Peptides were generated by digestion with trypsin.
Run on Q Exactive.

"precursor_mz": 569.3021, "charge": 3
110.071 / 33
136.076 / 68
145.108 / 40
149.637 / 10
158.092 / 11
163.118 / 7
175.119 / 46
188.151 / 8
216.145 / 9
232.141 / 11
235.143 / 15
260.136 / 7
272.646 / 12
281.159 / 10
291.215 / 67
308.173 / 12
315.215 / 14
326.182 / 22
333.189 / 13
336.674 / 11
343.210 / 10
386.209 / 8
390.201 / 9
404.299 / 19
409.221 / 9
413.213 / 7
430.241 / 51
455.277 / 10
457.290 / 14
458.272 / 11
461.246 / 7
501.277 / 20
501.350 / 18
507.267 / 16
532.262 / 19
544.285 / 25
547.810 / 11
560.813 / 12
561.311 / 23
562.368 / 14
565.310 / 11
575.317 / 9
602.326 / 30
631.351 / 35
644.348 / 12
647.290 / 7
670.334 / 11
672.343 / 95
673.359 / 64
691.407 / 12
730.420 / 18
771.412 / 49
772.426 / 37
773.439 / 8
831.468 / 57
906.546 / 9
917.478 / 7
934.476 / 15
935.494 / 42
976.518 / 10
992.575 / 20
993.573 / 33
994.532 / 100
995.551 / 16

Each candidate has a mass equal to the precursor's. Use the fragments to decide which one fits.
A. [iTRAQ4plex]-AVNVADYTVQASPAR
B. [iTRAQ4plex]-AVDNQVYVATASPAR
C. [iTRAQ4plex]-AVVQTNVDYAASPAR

It's B: [iTRAQ4plex]-AVDNQVYVATASPAR.

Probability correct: 0.99
Explained peaks:
mz,ion
175.119,y1
343.210,y3
501.277,y5
602.326,y6
673.359,y7
772.426,y8
935.494,y9
216.145,b1
315.215,b2
430.241,b3
544.285,b4
672.343,b5
771.412,b6
934.476,b7
158.092,y1-NH3
326.182,y3-NH3
413.213,y4-NH3
917.478,y9-H2O
188.151,a1
644.348,a5
136.076,imm Y
145.108,tag ion